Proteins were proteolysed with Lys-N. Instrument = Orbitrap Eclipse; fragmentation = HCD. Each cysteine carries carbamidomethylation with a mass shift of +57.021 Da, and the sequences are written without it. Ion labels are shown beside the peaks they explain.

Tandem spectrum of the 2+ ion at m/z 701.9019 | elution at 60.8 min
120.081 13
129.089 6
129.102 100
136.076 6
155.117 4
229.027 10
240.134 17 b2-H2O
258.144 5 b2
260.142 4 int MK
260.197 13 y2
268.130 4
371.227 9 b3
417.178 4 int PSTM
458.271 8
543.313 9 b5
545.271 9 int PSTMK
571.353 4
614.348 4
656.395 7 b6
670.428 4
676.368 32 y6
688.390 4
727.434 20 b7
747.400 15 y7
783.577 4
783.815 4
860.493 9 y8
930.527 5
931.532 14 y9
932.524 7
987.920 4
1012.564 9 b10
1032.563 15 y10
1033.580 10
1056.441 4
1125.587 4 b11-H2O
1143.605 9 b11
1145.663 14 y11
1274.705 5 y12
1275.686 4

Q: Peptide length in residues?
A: Peptide length = 13 residues.

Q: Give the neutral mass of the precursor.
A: The value is 1401.789 Da, the product of (m/z − 1.00728) and 2.

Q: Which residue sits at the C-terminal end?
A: Leucine or isoleucine (L/I)

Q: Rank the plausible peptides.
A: KEITALAPSTMKI [99%]

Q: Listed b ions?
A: b2, b3, b5, b6, b7, b10 and b11.

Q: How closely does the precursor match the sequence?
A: The calculated m/z comes out at 701.9023, for an error of -0.6 ppm.